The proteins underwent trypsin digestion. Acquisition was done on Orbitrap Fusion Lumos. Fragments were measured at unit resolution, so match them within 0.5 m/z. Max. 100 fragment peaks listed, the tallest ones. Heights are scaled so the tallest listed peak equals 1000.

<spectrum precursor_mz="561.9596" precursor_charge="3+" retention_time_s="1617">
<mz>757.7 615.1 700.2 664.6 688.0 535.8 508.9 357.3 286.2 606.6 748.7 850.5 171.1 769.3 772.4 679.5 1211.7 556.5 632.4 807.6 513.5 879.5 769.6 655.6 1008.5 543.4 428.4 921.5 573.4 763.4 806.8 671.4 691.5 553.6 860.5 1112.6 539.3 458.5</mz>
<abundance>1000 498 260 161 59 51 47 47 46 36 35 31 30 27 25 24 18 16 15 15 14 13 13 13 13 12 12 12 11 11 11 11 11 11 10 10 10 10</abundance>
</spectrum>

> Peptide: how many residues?
Its length is 15 residues.

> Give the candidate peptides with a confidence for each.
{"AVDAVPDRVETENLR": 0.99}

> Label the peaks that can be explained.
  171.1 b2
  286.2 b3
  357.3 b4
  508.9 y8++
  615.1 y10++
  664.6 y11++
  700.2 y12++
  748.7 y13-H2O++
  757.7 y13++
  860.5 y7

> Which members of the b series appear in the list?
b2, b3 and b4.

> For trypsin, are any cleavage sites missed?
The peptide has 1, after R8.

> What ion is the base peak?
For m/z 757.7, the assignment is y13++: the last 13 residues (DAVPDRVETENLR), charge 2+.